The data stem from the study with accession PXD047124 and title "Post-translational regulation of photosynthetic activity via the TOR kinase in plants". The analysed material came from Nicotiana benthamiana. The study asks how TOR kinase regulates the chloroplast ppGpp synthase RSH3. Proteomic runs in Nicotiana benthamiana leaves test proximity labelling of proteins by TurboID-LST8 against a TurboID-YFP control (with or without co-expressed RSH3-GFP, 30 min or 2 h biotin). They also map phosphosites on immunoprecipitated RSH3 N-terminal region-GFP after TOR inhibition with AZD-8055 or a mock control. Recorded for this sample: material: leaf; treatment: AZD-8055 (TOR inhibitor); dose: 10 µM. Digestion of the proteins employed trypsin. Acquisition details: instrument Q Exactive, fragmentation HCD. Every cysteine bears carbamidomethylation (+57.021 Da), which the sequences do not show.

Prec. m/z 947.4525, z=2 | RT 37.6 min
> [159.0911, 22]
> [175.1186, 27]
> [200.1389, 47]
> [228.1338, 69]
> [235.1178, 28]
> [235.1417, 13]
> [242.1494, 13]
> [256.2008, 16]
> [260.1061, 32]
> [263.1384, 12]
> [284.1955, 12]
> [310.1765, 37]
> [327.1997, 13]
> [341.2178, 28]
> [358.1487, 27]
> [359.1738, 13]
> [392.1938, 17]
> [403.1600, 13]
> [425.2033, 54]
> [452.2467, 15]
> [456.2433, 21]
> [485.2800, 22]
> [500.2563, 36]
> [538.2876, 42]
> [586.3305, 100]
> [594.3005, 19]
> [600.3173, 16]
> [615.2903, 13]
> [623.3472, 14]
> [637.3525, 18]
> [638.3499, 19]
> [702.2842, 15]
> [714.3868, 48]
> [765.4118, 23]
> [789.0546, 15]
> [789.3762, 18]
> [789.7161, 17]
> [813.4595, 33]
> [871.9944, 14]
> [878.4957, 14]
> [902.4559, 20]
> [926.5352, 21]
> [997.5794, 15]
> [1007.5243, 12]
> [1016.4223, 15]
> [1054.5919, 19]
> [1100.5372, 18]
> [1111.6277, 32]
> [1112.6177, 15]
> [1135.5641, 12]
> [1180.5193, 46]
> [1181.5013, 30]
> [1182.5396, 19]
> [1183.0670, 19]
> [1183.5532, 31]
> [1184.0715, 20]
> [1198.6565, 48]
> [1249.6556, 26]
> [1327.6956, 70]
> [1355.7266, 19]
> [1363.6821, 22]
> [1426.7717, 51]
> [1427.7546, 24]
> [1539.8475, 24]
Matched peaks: y2 (310.1765); y3 (425.2033); y4 (538.2876); y5 (637.3525); y6 (765.4118); y7 (878.4957); y11 (1249.6556); y12 (1363.6821); b4 (403.1600); b7 (702.2842)
Best match: [Gln->pyro-Glu]-QFGSQNGGQEIQVIDYK (0.99)
Modifications: cyclisation to pyroglutamate on the N-terminus | Chemical formula: C83H124N22O29 | Calculated mass: 1892.8905 Da | Explained intensity: 16% | Backbone bonds with an ion: 10 of 16 | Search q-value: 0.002 | Observed mass: 1892.890 Da | Order not fixed by the main ion series: Q1-S4, G8-E10, Y16-K17